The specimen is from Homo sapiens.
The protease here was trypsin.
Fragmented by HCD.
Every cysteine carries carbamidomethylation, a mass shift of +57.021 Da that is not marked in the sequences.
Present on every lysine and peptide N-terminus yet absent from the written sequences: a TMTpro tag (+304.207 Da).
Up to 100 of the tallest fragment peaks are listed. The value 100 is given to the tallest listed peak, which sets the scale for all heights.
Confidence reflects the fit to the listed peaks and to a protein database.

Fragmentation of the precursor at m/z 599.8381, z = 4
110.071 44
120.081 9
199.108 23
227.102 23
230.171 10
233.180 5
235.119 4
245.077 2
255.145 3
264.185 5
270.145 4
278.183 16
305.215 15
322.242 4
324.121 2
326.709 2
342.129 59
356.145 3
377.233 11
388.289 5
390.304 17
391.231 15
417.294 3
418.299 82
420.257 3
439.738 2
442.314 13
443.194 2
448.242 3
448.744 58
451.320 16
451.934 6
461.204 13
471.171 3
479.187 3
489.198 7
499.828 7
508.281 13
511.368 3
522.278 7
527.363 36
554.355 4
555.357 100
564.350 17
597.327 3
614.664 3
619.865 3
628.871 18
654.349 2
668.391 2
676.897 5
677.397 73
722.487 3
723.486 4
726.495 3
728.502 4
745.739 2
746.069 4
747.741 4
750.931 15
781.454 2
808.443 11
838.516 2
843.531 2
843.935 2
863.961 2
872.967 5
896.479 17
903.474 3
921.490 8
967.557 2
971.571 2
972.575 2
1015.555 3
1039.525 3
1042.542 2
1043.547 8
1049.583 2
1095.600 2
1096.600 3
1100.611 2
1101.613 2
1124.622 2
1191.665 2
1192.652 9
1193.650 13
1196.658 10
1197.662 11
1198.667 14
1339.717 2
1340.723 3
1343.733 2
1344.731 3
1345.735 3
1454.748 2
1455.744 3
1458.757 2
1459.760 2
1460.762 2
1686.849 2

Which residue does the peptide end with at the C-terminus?
Lysine (K).

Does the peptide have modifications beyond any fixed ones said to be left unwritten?
None.

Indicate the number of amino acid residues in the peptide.
It has 12 residues.

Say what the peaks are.
451.320 -> y1 | 442.314 -> y2^2+ | 499.828 -> y3^2+ | 564.350 -> y4^2+ | 628.871 -> y5^2+ | 677.397 -> y6^2+ | 451.934 -> y6^3+ | 750.931 -> y7^2+ | 808.443 -> y8^2+ | 872.967 -> y9^2+ | 921.490 -> y10^2+ | 614.664 -> y10^3+ | 418.299 -> b1 | 555.357 -> b2 | 278.183 -> b2^2+ | 326.709 -> b3^2+ | 781.454 -> b4 | 391.231 -> b4^2+ | 896.479 -> b5 | 448.744 -> b5^2+ | 1043.547 -> b6 | 522.278 -> b6^2+ | 619.865 -> y5-H2O^2+ | 668.391 -> y6-H2O^2+ | 863.961 -> y9-H2O^2+ | 439.738 -> b5-H2O^2+ | 390.304 -> a1 | 527.363 -> a2 | 1015.555 -> a6 | 1198.667 -> precursor^2+ | 199.108 -> internal-PE-CO | 227.102 -> internal-PE | 235.119 -> internal-HP | 245.077 -> internal-ED | 324.121 -> internal-PED-H2O | 342.129 -> internal-PED | 356.145 -> internal-PEE | 471.171 -> internal-PEED | 479.187 -> internal-HPED | 489.198 -> internal-PEDF | 903.474 -> internal-PEEDK | 110.071 -> immonium H | 120.081 -> immonium F | 305.215 -> tag ion

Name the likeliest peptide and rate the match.
LHPEDFPEEDKK (confidence 0.99)

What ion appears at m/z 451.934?
The ion y6^3+ accounts for m/z 451.934: the last 6 residues (PEEDKK), charge 3+.

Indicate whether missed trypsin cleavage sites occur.
1 altogether: after K11.

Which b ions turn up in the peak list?
b1, b2, b3, b4, b5 and b6.

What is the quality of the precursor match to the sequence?
By calculation the m/z is 599.8374, which means an error of +1.2 ppm.